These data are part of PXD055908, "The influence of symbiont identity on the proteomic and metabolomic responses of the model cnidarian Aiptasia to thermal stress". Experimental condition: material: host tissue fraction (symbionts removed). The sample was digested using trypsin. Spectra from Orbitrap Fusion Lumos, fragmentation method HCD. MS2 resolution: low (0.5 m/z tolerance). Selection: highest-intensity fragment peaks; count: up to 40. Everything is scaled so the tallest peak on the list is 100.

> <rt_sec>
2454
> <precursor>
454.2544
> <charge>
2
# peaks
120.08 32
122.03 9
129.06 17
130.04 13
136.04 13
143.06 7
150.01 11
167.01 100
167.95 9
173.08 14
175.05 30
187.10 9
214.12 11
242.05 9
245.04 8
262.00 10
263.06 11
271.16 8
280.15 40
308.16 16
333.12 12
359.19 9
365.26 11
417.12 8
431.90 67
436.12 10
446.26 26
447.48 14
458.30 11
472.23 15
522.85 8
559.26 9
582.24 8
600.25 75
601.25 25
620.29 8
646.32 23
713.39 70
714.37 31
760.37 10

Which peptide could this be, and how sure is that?
FNSILASR, probability 99%

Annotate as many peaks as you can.
280.15 y5 2+; 175.05 y1; 446.26 y4; 646.32 y6 or b6; 333.12 y3; 760.37 y7; 262.00 y2 or b2; 559.26 y5; 245.04 b2-NH3 or y2-NH3

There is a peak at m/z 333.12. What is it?
The peak at m/z 333.12 is assigned to y3, which represents the last 3 residues (ASR), charge 1+.

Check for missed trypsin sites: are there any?
Zero missed sites.